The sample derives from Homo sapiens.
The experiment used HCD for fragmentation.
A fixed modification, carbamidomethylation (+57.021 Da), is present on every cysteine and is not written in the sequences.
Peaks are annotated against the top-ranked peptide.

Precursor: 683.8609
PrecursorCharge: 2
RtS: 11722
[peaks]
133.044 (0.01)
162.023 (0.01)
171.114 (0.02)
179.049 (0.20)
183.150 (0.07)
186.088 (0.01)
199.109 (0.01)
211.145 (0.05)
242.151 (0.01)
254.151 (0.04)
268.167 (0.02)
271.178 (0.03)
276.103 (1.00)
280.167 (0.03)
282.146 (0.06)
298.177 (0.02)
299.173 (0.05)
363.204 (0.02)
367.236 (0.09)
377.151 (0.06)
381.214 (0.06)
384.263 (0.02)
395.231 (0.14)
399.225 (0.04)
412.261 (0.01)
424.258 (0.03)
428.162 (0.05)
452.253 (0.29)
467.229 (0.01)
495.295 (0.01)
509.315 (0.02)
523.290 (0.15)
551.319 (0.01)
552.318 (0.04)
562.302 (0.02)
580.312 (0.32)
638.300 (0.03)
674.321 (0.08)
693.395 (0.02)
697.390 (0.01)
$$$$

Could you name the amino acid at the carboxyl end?
Cysteine (C).

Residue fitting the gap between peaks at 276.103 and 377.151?
The observed gap, 101.048, agrees with the residue mass of threonine (T), 101.048.

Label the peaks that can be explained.
y1 (179.049) | y2 (276.103) | y3 (377.151) | y6 (674.321) | b3 (282.146) | b4 (395.231) | b5 (452.253) | b6 (523.290) | b7 (580.312) | b8 (693.395) | b7-18 (562.302) | a3 (254.151) | a4 (367.236) | a5 (424.258) | a6 (495.295) | a7 (552.318) | AV internal (171.114) | LP-28 internal (183.150) | GAG internal (186.088) | TP internal (199.109) | LP internal (211.145) | LGA internal (242.151) | GLP internal (268.167) | PIS-18 internal (280.167) | PIS internal (298.177) | LGAG internal (299.173) | PIST internal (399.225) | imm. C(cam) (133.044)

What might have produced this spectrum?
* (-17.03)-QAVLGAGLPISTPC [secure, 99%]

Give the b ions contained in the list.
b3, b4, b5, b6, b7 and b8.

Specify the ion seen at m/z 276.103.
m/z 276.103 is due to y2, that is, the last 2 residues (PC), charge 1+.

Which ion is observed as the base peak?
m/z 276.103 is assigned as y2, that is, the last 2 residues (PC), charge 1+.

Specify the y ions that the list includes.
y1, y2, y3 and y6.